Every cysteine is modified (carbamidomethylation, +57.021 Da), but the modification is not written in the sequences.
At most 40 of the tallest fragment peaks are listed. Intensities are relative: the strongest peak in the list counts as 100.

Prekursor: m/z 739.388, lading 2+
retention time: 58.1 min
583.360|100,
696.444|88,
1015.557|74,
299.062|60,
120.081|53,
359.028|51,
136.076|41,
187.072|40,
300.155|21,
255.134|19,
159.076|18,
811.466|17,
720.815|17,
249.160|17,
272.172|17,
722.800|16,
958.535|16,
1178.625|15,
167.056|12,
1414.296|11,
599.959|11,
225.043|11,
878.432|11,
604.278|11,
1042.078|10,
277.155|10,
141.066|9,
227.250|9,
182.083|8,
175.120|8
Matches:
  N(+0.98)ALYGFDIPLTPR | 99%
Bond coverage: 9 of 12
Interpreted peaks:
F immonium	120.081
Y immonium	136.076
a_2+	159.076
y_1+	175.120
b_2+	187.072
int LY-CO	249.160
y_2+	272.172
int LY	277.155
b_3+	300.155
y_5+	583.360
y_6+	696.444
y_7+	811.466
y_8+	958.535
y_9+	1015.557
y_10+	1178.625

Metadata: In terms of species, the sample is from Homo sapiens. The proteins had been digested by trypsin. Note that fragmentation was by HCD.